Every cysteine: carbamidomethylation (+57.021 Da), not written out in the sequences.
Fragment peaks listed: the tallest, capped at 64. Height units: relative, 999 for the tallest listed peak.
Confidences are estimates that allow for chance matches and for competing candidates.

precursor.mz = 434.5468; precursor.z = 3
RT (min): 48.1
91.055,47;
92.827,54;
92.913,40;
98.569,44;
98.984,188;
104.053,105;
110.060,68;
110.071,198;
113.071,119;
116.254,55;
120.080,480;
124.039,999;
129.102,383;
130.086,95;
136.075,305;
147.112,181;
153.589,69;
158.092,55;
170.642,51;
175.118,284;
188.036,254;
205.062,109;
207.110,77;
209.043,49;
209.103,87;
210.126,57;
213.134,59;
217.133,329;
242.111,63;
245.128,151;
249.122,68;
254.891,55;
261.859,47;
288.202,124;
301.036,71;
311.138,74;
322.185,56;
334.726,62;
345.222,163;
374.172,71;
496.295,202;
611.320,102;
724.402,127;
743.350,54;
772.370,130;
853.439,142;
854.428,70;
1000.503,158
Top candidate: GM[+15.9949]PFELDAHLR
Estimated probability: 99%
Mods: oxidation on M2 | Chemical formula: C57H88N16O17S | Error: -3.7 ppm | Stretches of unproven order: G1-M2
Marked peaks: 175.12 (y1); 288.20 (y2); 213.13 (y3(2+)); 496.30 (y4); 611.32 (y5); 724.40 (y6); 853.44 (y7); 1000.50 (y8); 205.06 (b2); 158.09 (y1-17); 322.19 (internal AHL); 104.05 (immonium M); 110.07 (immonium H); 120.08 (immonium F)

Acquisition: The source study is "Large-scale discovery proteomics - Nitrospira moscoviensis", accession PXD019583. The sample was sourced from Nitrospira moscoviensis. Sample details: run type: fraction series; strain: M-1; genome: NZ_CP011801.1; material: cells; medium: NOB mineral salts medium with nitrite; setting: membrane bioreactor, steady state; extract: soluble protein fraction, high pH reversed-phase fractionated; fraction: high pH fraction 6. The digest was prepared with trypsin. Which instrument? Q Exactive.